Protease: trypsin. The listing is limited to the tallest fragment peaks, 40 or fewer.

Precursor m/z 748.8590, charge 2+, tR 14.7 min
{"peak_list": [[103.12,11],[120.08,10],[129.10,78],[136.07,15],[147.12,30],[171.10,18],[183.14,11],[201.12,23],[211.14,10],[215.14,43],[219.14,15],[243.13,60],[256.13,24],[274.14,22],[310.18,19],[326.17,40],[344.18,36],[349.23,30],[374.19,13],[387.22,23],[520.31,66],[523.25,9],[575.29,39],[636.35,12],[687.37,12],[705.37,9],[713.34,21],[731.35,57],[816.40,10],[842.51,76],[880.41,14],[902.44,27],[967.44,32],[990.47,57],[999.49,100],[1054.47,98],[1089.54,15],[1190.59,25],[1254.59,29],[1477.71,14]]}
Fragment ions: [(523.25, "y_5"), (880.41, "y_8"), (967.44, "y_9"), (1054.47, "y_10"), (1254.59, "y_12"), (243.13, "b_2"), (344.18, "b_3"), (201.12, "y_2-17"), (687.37, "y_7-64"), (816.40, "y_8-64"), (990.47, "y_10-64"), (1089.54, "y_11-64"), (1190.59, "y_12-64"), (326.17, "b_3-18"), (215.14, "a_2"), (256.13, "int. VSS-18"), (274.14, "int. VSS")]
Candidate: IETVSSEDLM[Oxidation]ASAK, 99%
Modified residues: oxidation on M10
Theoretical neutral mass: 1495.7076 Da
Precursor mass error: -2.8 ppm
Explained intensity: 44%
Cleavages seen: 6 of 13
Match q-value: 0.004